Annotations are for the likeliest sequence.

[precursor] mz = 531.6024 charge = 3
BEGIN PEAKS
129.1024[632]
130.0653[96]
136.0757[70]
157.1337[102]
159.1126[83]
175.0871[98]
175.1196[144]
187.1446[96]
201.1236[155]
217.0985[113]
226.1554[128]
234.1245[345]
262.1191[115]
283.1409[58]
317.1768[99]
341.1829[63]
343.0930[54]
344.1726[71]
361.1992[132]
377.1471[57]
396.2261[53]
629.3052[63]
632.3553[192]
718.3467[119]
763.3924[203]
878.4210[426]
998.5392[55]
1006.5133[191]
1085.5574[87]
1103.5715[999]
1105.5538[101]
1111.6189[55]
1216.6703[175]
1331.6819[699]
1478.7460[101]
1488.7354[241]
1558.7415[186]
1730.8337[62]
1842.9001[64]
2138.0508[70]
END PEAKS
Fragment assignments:
  175.12 y1+ +R
  361.20 y2+ +W
  632.36 y5+ +TGI
  763.39 y6+ +M
  878.42 y7+ +D
  1006.51 y8+ +K
  1103.57 y9+ +P
  1331.68 y11+ +DI
  1478.75 y12+ +F
  262.12 b2+ +NF
  377.15 b3+ +D
  344.17 y2-NH3+
  1085.56 y9-H2O+
  234.12 a2+
  226.16 internal PK
  341.18 internal PKD
Candidate: NFDIPKDMTGIWR 0.99
Modifications: none | Mass error: +2.3 ppm | Backbone bonds with an ion: 10 of 12 | Order taken from the database: T9-I11

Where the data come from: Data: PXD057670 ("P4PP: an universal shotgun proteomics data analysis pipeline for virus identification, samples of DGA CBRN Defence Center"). Conditions of this sample: strain: Vero; material: cell culture supernatant; extract: SP3 bead-based trypsin digest. Digestion: trypsin. The spectra were recorded on Q Exactive.